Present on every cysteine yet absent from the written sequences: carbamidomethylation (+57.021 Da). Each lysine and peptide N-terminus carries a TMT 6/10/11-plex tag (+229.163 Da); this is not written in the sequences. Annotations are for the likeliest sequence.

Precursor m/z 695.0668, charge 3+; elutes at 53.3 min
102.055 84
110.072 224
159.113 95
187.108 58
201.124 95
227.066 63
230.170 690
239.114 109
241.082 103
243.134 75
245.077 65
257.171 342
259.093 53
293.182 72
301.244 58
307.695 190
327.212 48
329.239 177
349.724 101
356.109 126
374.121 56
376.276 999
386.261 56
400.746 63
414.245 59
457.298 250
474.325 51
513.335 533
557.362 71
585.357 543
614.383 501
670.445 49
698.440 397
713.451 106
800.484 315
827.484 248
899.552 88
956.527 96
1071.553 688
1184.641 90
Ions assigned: y1 +K 376.276, y2 +H 513.335, y2^2 257.171, y3 +T 614.383, y3^2 307.695, y4 +V 713.451, y5 +S 800.484, y5^2 400.746, y6 +V 899.552, b1 +V 329.239, b2 +Q 457.298, b3 +Q 585.357, b4 +L 698.440, b5 +E 827.484, b6 +E 956.527, b7 +D 1071.553, b8 +I 1184.641, a1 301.244, a3 557.362, a4 670.445, int(VS-CO) 159.113, int(VS) 187.108, int(VT) 201.124, int(ED-H2O) 227.066, int(TH) 239.114, int(EE-H2O) 241.082, int(LE) 243.134, int(ED) 245.077, int(EE) 259.093, int(EED-H2O) 356.109, int(EED) 374.121, Imm-E 102.055, Imm-H 110.072, whole tag 230.170
Shortlist: {"VQQLEEDIVSVTHK": "99%"}
Mass error: +2.8 ppm
Explained intensity: 95%
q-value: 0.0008

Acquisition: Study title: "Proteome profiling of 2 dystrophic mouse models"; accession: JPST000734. Sample: Mus musculus. The sample: strain: C57BL/6 background; material: tibialis anterior muscle; health: mixed: healthy and Duchenne muscular dystrophy models; time: 16 weeks of age; multiplexed genotypes: wild type, mdx, mdx52 (3 mice each); fraction: IEF fraction 70. Proteins were subjected to digestion with trypsin. Setup: Q Exactive, HCD.